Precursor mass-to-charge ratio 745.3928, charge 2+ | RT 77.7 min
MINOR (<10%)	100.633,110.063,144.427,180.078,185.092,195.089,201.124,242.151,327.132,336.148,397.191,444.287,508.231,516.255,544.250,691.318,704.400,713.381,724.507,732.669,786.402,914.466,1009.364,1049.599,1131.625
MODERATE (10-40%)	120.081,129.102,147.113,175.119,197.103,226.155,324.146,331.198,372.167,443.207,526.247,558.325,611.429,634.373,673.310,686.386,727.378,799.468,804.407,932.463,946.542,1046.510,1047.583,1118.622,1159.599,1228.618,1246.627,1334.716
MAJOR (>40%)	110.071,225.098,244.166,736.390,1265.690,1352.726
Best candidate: HSFATFLQNLSPK (almost certain)
Modified residues: none
Calculated monoisotopic mass: 1488.7725 Da
Bonds covered: 12 of 12
From protein: Rhoptry neck protein RON3 (RON3, S8EX30)
Location: 908-920
Interpreted peaks:
- 110.071: Imm-H
- 736.390: precursor-H2O²⁺
- 225.098: b2
- 1265.690: y11
- 244.166: y2
- 1352.726: y12
- 1118.622: y10
- 1047.583: y9
- 331.198: y3
- 1228.618: b11-H2O
- 1046.510: b9
- 946.542: y8
- 129.102: y1-H2O
- 804.407: b7
- 799.468: y7
- 1246.627: b11
- 226.155: y2-H2O
- 932.463: b8
- 443.207: b4
- 197.103: a2
- 686.386: y6
- 558.325: y5
- 1159.599: b10
- 147.113: y1
- 526.247: b5-H2O
- 372.167: b3
- 120.081: Imm-F
- 673.310: b6-H2O
- 1334.716: y12-H2O
- 544.250: b5
- 914.466: b8-H2O
- 691.318: b6
- 786.402: b7-H2O
- 444.287: y4
- 516.255: a5
- 242.151: int. LQ
- 185.092: int. SP
- 201.124: int. LS

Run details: This sample is of Toxoplasma gondii ME49 origin. Recorded for this sample: strain: ME49; extract: in-gel tryptic digest. Enzyme used for proteolysis: trypsin. MS instrument: Orbitrap Eclipse.